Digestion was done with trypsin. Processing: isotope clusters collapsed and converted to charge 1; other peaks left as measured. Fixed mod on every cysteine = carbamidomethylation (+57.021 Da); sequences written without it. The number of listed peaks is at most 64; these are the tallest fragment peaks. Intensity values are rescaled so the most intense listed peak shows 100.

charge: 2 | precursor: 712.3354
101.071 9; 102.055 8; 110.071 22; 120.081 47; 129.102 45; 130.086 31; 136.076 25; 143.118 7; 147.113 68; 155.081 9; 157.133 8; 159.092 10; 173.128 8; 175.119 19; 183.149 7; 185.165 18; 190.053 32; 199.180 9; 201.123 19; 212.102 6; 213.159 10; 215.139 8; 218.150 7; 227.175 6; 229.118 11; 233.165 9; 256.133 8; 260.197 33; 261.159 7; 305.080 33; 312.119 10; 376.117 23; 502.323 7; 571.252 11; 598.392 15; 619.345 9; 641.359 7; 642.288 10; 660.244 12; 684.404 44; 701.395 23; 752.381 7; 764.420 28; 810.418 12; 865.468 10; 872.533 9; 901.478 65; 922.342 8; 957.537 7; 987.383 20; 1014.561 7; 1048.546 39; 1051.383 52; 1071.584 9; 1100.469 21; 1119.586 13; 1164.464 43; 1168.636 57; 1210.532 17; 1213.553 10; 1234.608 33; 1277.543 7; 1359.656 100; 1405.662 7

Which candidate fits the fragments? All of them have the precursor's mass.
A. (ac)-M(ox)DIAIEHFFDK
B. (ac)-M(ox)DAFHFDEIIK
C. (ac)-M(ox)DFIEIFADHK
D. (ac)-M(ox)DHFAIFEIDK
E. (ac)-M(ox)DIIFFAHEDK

B; (ac)-M(ox)DAFHFDEIIK. Matched b and y ions stand at 6 for A, 16 for B, 6 for C, 8 for D and 6 for E.

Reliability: 90%
Peak identities:
- imm. E, 102.055
- imm. H, 110.071
- imm. F, 120.081
- y1-H2O, 129.102
- y1-NH3, 130.086
- y1, 147.113
- b1, 190.053
- int. II-CO, 199.180
- int. II, 227.175
- y2, 260.197
- b2, 305.080
- b3-CH4SO, 312.119
- b3, 376.117
- y4, 502.323
- b5, 660.244
- y6, 764.420
- y7, 901.478
- b7, 922.342
- b8-CH4SO, 987.383
- y8, 1048.546
- b8, 1051.383
- b9-CH4SO, 1100.469
- y9, 1119.586
- b9, 1164.464
- b10-CH4SO, 1213.553
- y10, 1234.608
- b10, 1277.543